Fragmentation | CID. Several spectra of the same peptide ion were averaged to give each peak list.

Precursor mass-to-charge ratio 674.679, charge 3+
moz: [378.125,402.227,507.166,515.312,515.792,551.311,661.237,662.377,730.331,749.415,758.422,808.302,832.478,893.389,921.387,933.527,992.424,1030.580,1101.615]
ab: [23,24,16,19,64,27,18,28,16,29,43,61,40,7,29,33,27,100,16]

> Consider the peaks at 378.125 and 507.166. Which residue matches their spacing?
With a residue mass of 129.043, glutamate (E) matches the gap of 129.041.

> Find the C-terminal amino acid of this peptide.
It is lysine (K).

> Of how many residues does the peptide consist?
19 residues long.

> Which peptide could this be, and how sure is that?
1) DFDEPGFLAPTGLFLGPTK (firm, 99%)

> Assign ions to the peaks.
378.13  b3
402.23  y4
507.17  b4
515.31  y5
515.79  y10++
551.31  y11++
661.24  b6
662.38  y6
749.42  y15-H2O++
758.42  y15++
808.30  b7
832.48  y8
893.39  a8
921.39  b8
933.53  y9
992.42  b9
1030.58  y10
1101.62  y11